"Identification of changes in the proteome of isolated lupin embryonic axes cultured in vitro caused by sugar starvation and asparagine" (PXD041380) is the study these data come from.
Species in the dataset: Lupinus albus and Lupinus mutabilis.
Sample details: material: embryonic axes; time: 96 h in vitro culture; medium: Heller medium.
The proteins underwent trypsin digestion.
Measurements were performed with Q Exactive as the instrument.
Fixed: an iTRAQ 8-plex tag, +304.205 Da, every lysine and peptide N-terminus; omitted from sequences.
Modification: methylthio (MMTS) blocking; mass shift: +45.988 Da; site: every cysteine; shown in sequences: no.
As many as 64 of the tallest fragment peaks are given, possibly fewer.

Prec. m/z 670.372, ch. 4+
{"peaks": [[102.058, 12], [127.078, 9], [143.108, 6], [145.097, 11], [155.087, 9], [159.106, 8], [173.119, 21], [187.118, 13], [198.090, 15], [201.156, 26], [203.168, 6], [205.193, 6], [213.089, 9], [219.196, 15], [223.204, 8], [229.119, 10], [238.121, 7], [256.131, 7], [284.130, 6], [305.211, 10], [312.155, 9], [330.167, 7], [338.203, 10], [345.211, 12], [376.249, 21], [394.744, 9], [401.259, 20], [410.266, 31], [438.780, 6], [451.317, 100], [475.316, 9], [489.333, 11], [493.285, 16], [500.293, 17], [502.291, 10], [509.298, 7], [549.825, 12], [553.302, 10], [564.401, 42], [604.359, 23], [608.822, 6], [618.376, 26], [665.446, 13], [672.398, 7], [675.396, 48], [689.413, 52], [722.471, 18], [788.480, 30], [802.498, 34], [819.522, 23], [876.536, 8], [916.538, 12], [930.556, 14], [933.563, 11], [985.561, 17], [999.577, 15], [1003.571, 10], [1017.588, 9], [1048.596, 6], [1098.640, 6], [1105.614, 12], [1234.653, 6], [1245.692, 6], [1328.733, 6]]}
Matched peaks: 451.317 -> y1 +K, 564.401 -> y2 +I, 665.446 -> y3 +T, 722.471 -> y4 +G, 819.522 -> y5 +P, 410.266 -> y5^2, 876.536 -> y6 +G, 438.780 -> y6^2, 933.563 -> y7 +G, 376.249 -> b1 +A, 475.316 -> b2 +V, 604.359 -> b3 +E, 675.396 -> b4 +A, 788.480 -> b5 +I, 916.538 -> b6 +Q, 1003.571 -> b7 +S, 1245.692 -> b9 +IE, 802.498 -> y5-NH3, 401.259 -> y5-H2O^2, 608.822 -> y10-NH3^2, 985.561 -> b7-H2O, 1098.640 -> b8-H2O, 1328.733 -> b10-H2O, 229.119 -> VE internal, 312.155 -> SIE-H2O internal, 330.167 -> SIE internal, 305.211 -> tag ion
Likeliest peptide: AVEAIQSIETVEGNGGPGTIK, probable, 90%
Mods: only the fixed ones; Chemical formula: C102[13C]14H196N30[15N]2O39; Calculated mass: 2677.4748 Da; Intensity explained: 54%; Bond coverage: 15 of 20; Precursor neutral mass: 2677.459 Da